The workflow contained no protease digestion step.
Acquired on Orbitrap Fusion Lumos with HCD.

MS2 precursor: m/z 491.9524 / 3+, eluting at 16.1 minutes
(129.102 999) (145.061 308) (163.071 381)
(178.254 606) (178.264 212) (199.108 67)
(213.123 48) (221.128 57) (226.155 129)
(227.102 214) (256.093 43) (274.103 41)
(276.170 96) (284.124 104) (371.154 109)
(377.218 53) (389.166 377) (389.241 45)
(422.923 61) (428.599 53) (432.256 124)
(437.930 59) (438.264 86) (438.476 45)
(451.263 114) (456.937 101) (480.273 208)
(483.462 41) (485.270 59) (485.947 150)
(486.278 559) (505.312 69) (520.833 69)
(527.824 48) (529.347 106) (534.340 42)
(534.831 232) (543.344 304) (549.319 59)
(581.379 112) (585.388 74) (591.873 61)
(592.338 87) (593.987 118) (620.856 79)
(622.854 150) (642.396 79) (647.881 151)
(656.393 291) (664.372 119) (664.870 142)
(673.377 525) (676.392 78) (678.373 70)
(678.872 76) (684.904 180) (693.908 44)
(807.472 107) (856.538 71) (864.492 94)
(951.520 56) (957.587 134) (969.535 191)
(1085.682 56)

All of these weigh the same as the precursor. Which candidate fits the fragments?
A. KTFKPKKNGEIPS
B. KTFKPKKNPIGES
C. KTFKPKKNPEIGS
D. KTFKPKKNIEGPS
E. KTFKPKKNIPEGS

E

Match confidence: 99%
Peak assignments: y2-H2O at 145.061, y2 at 163.071, int PE-CO at 199.108, b2-NH3 at 213.123, int KP at 226.155, int PE at 227.102, y3-H2O at 274.103, int FK at 276.170, int PEG at 284.124, y4-H2O at 371.154, b3 at 377.218, y4 at 389.166, y9^2 at 485.270, parent-H2O^3 at 485.947, parent-NH3^3 at 486.278, b4 at 505.312, b9-H2O^2 at 534.340, b9-NH3^2 at 534.831, b9^2 at 543.344, y10^2 at 549.319, int PKKNI at 581.379, b10^2 at 591.873, y11^2 at 622.854, b11-NH3^2 at 647.881, b11^2 at 656.393, y12-H2O^2 at 664.372, y12-H2O^2 M+1 at 664.870, y12^2 at 673.377, b12-NH3^2 at 676.392, b12^2 at 684.904, y9-H2O at 951.520, y9 at 969.535, b9 at 1085.682